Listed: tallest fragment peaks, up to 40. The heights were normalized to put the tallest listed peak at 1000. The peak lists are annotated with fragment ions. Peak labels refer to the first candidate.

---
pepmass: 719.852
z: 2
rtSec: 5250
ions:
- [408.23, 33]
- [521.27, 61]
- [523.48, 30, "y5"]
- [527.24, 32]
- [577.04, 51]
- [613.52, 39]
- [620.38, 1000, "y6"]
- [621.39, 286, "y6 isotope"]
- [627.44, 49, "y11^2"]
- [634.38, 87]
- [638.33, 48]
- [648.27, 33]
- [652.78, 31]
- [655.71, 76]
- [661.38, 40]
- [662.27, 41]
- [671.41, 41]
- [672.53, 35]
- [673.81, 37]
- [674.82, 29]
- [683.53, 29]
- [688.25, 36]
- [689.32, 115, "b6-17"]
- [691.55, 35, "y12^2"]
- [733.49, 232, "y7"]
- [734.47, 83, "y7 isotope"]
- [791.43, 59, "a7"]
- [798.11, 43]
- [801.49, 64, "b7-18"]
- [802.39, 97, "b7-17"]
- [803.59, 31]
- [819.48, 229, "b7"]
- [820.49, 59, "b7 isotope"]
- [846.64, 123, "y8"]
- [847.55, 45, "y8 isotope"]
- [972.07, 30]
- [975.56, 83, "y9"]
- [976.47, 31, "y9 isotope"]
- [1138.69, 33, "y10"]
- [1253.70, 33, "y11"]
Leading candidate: GQDYELLPFGSGR
Reliability: high, 99%
Calculated mass: 1437.6888 Da; Cleavages seen: 8 of 12; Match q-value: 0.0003; Neutral mass: 1437.689 Da; Stretches of unproven order: F9-R13

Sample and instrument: Organisms in this study: Triticum aestivum and [Pennisetum] glaucum subsp. monodii. Comparative physiological and proteomic study of drought stress responses in drought-tolerant and susceptible genotypes of pearl millet (843-22B, ICTP8203) and wheat (White Fife, TRI 5630). Roots, leaves and seeds were collected from well-watered control and drought-stressed plants with four biological replicates per condition to define stay-green and senescence proteome signatures. The digesting enzyme was trypsin. Acquisition details: instrument LTQ Orbitrap Elite, fragmentation CID. Fragment m/z values are accurate only to about 0.5.